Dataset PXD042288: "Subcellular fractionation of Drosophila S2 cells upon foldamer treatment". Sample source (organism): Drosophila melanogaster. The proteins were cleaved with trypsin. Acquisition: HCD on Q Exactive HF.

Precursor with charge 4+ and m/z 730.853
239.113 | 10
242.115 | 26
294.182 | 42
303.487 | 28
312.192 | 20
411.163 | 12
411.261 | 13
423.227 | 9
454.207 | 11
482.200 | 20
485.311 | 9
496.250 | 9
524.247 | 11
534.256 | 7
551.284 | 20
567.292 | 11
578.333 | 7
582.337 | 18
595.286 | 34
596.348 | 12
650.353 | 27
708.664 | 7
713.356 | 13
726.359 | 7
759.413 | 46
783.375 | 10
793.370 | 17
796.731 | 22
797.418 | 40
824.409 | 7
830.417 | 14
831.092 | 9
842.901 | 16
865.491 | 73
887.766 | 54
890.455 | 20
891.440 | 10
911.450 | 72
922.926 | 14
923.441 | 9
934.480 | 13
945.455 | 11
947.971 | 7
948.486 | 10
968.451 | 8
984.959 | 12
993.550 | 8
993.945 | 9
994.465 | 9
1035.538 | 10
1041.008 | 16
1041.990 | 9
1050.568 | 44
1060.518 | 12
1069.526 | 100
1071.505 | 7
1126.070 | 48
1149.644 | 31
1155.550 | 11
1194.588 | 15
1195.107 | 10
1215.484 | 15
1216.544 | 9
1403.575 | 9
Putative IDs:
#1 STAGDTHLGGEDFDNRLVTHFVQEFK | confident
PTMs: none
Explained intensity: 57%
Backbone bonds with an ion: 17 of 25
Taxon: Drosophila melanogaster
Precursor neutral mass: 2919.383 Da
Residues whose order the peaks leave open: S1-T2, G4-D5, G10-E11, F13-D14, N15-V18, F25-K26
Peaks accounted for:
ion	m/z
y2+ +FK	294.182
y3+ +E	423.227
y4+ +Q	551.284
y5+ +V	650.353
y6+ +F	797.418
y7+ +H	934.480
y8+ +T	1035.538
y12++	759.413
y14++ +FD	890.455
y15++ +D	947.971
y17++ +GE	1041.008
y18++ +G	1069.526
y18+++	713.356
y19++ +L	1126.070
y20++ +H	1194.588
y20+++	796.731
y21+++ +T	830.417
y23+++ +GD	887.766
y24+++ +A	911.450
b8+	783.375
b14+	1403.575
b19++	993.945
b20+++ +H	708.664
y4-NH3+	534.256
y18-H2O++	1060.518
b3-H2O+	242.115
b19-H2O++	984.959
p-H2O++++	726.359
int. TH	239.113
int. GDTH	411.163